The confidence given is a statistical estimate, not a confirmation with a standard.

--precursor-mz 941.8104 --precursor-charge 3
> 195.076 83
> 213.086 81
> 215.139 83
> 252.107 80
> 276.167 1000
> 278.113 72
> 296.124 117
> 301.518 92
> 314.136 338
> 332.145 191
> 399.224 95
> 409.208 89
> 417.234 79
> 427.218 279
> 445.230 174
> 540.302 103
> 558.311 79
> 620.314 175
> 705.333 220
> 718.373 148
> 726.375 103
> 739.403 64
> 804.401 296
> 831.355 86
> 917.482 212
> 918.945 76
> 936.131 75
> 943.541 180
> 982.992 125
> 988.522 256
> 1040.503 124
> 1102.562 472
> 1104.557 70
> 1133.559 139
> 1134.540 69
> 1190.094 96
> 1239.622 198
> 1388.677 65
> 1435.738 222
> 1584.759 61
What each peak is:
276.167 → y2
705.333 → y5
804.401 → y6
917.482 → y7
988.522 → y8
1102.562 → y9
1239.622 → y10
620.314 → y10++
1435.738 → y12
718.373 → y12++
918.945 → y16++
982.992 → y17++
1040.503 → y18++
1133.559 → y19++
1190.094 → y20++
332.145 → b3
445.230 → b4
558.311 → b5
1388.677 → b12
213.086 → b2-H2O
314.136 → b3-H2O
427.218 → b4-H2O
540.302 → b5-H2O
726.375 → b6-H2O
417.234 → a4
936.131 → precursor-NH3+++
215.139 → int TL
252.107 → int HN
Putative IDs: {"ETTLLWDKNTGEPVHNAIVWQDTR": "more likely than not, 70%", "ETTLLWDKNTGEPVHNALVWQDTR": "less likely, 25%"}
The I/L forms fit the peaks equally well.
Measured neutral mass: 2822.409 Da

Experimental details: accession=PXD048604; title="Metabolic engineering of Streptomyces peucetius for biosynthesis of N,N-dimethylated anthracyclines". Organism: Streptomyces peucetius subsp. caesius. The enzyme used for digestion was trypsin. How were the spectra acquired? On Q Exactive HF, using HCD.